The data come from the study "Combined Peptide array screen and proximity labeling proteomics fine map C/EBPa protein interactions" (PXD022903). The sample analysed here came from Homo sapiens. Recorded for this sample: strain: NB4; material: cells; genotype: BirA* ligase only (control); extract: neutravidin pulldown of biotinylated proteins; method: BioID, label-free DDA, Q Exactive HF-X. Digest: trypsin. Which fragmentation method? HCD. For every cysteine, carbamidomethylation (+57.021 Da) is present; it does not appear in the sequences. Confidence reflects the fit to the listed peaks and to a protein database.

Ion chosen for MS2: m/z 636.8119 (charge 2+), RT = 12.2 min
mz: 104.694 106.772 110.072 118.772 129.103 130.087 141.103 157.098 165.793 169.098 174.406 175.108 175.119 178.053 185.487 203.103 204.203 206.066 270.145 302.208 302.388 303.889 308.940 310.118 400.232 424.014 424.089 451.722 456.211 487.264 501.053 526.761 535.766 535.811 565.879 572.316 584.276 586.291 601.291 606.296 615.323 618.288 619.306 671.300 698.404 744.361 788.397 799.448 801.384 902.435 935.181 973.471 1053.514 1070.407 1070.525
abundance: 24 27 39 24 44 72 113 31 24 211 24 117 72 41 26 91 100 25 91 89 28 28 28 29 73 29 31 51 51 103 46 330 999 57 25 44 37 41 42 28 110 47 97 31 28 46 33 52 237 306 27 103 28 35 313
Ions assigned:
| m/z | ion |
|---|---|
| 175.119 | y1+ |
| 400.232 | y4+ |
| 487.264 | y5+ |
| 615.323 | y6+ |
| 744.361 | y7+ |
| 801.384 | y8+ |
| 902.435 | y9+ |
| 451.722 | y9++ |
| 973.471 | y10+ |
| 1070.525 | y11+ |
| 535.766 | y11++ |
| 586.291 | y12++ |
| 203.103 | b2+ |
| 526.761 | y11-H2O++ |
| 175.108 | a2+ |
| 141.103 | internal PA-CO |
| 169.098 | internal PA |
| 270.145 | internal TPA |
| 456.211 | internal PATGE |
Matches:
  TTPATGEQSPGAR 0.99
Mods: none
Monoisotopic mass: 1271.6106 Da
Precursor error: -1.1 ppm
Intensity explained: 71%
From protein: NEDD4-like E3 ubiquitin-protein ligase WWP2 (WWP2, O00308)
Residues: 203-215
Protein's organism: Homo sapiens
Observed mass: 1271.609 Da